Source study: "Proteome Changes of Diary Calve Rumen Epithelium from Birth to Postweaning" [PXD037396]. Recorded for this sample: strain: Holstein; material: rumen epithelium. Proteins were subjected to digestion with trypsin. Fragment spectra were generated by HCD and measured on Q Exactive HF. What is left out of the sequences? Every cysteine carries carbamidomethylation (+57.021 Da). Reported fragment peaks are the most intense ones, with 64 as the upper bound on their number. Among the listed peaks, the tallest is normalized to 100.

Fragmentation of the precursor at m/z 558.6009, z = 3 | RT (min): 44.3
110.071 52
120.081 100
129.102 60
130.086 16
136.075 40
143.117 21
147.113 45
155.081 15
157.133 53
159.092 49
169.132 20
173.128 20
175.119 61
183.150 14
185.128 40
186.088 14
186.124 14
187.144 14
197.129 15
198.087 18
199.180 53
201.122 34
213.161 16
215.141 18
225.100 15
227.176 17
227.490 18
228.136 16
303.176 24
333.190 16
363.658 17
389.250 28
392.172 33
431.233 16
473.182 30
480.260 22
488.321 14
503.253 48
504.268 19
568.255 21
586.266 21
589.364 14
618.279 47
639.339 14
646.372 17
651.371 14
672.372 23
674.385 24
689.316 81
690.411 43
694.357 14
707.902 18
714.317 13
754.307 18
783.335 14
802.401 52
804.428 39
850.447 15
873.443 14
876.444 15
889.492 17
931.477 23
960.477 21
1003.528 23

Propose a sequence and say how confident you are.
[+26.0157]-QCASLQSAIADAEQR
Estimated confidence: high
Next best: none close

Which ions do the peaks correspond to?
ion	m/z
b1	155.081
y1	175.119
y2	303.176
b4	473.182
y4	503.253
b5-H2O	568.255
b5	586.266
y5	618.279
y6	689.316
b6	714.317
b7-H2O	783.335
y7	802.401
y8	873.443
y9	960.477

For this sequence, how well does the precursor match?
-1.8 ppm, based on a calculated m/z of 558.6019.